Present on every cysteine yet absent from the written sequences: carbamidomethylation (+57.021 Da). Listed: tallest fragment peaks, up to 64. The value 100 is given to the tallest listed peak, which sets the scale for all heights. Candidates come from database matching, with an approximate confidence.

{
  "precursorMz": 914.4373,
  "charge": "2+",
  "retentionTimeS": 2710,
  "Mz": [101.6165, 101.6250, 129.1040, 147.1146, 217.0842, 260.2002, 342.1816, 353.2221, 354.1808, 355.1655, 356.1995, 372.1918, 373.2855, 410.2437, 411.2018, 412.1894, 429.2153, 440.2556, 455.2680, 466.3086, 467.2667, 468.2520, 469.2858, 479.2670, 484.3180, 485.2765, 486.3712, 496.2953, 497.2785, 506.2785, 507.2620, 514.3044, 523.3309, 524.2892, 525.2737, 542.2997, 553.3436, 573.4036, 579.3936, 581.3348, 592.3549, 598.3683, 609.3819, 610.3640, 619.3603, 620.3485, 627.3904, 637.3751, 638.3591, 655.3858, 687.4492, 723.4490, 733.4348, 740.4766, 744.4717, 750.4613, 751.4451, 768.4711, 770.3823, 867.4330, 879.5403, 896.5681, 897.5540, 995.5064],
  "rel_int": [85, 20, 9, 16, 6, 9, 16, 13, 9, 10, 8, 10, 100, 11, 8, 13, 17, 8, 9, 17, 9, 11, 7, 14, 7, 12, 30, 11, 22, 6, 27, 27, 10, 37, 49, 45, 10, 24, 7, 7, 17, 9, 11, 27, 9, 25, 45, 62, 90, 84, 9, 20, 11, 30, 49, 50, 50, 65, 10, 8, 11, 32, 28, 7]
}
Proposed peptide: SAMAGDGQVTM(+15.99)GESVIMK
Match probability: 25%
Close rivals: SAMAGDGQVTMGESVIM(+15.99)K, probability 20%; SAM(+15.99)AGDGQVTMGESVIMK, probability 15%; another sequence or form, probability 40%
The site of the modification is ambiguous.
Neutral mass: 1826.860 Da
Annotated peaks, taking the likeliest candidate:
147.1146 → y(1)
129.1040 → y(1)-H2O

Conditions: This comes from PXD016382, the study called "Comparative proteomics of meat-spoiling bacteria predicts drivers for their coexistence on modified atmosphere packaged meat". Sample conditions: material: bacterial cells; medium: meat simulation medium; time: exponential growth phase. Peptides were produced with trypsin as the protease. Which instrument and fragmentation? Q Exactive HF-X and HCD.